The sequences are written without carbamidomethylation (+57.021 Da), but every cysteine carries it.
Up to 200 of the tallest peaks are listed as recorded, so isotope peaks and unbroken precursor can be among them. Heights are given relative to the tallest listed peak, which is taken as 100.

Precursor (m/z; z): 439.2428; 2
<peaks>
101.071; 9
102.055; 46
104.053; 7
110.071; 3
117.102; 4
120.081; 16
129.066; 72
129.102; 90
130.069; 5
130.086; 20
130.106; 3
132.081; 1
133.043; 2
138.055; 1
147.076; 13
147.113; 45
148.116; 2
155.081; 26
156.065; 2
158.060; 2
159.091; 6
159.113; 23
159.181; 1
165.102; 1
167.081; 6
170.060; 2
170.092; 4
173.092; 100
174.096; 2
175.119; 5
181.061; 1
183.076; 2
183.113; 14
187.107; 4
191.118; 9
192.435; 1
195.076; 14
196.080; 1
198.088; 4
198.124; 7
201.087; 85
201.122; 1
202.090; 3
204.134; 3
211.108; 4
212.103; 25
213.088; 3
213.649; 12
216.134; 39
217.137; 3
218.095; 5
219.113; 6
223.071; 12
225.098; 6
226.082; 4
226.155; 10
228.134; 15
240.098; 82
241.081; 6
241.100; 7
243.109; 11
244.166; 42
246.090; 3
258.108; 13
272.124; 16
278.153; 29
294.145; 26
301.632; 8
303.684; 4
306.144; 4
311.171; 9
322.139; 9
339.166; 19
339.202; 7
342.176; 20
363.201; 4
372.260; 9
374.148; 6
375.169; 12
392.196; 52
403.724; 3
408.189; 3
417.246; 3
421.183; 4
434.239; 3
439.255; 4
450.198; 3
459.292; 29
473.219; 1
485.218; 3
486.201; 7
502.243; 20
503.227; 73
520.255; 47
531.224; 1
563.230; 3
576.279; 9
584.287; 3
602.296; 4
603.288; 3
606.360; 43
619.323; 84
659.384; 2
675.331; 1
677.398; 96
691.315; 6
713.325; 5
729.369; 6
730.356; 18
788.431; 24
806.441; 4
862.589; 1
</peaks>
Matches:
1. AEAFSKPK [99%]
Modified residues: none | Molecular formula: C40H64N10O12 | Theoretical neutral mass: 876.4705 Da | Mass error: +0.6 ppm | Backbone bonds with an ion: 7 of 7 | Precursor neutral mass: 876.471 Da | Residues whose order the peaks leave open: none
What each peak is: 102.06: imm E, 120.08: imm F, 129.10: y1-H2O, 130.09: y1-NH3, 130.11: y1-H2O isotope, 147.11: y1, 148.12: y1 isotope, 173.09: a2, 174.10: a2 isotope, 183.08: b2-H2O, 201.09: b2, 202.09: b2 isotope, 226.16: y2-H2O, 244.17: y2, 272.12: b3, 303.68: y5++, 306.14: internal AFS, 339.20: y6++, 363.20: internal FSK, 372.26: y3, 403.72: y7++, 434.24: internal AFSK, 459.29: y4, 606.36: y5, 659.38: y6-H2O, 677.40: y6, 788.43: y7-H2O, 806.44: y7

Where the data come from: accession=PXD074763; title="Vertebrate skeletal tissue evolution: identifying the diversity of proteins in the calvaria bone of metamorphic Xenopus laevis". Taxon: Xenopus laevis. Sample conditions: material: calvaria bone (frontoparietal); time: stage NF60 (metamorphic tadpole). enzyme=trypsin. Instrument | Q Exactive HF-X. Fragment peaks have been charge-reduced to 1+ wherever their charge could be determined.